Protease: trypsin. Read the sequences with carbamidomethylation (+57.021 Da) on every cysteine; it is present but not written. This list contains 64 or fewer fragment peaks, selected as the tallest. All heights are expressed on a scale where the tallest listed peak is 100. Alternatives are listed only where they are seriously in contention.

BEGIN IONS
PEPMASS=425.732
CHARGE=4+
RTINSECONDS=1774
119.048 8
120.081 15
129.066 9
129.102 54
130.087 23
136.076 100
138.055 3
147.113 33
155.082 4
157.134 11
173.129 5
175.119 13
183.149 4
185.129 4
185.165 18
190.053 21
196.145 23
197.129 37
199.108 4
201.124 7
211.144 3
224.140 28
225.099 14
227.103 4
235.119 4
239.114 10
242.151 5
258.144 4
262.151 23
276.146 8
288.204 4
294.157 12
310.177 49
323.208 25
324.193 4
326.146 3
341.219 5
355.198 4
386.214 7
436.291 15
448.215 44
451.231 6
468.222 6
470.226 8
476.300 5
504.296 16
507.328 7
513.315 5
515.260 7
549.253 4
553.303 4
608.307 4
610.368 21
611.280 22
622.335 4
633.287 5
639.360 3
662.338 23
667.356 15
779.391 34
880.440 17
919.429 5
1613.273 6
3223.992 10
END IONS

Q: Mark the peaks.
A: Y immonium 136.08, y1-H2O 129.10, y2 310.18, y6 779.39, y1 147.11, b2-H2O 224.14, b3-H2O 323.21, y1-NH3 130.09, y7 880.44, b4-H2O 436.29, SH internal 225.10, y7³⁺ 294.16, LA-CO internal 157.13, HT internal 239.11, PEKD internal 470.23, b5-H2O 507.33, b3 341.22, b2 242.15, PEKDY internal 633.29, LA internal 185.13, y4 553.30, EK internal 258.14, b3-NH3 324.19, TP internal 199.11, PEK internal 355.20, PE internal 227.10, SHT internal 326.15

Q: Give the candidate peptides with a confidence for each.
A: QLVLAASHTPEKDYK
Estimated probability: 0.99
Another precursor seems to contribute: GVHPIYYGESR [z=3] - y1 175.12, y2 262.15, y4 448.22, b5 504.30, y5 611.28, b6 667.36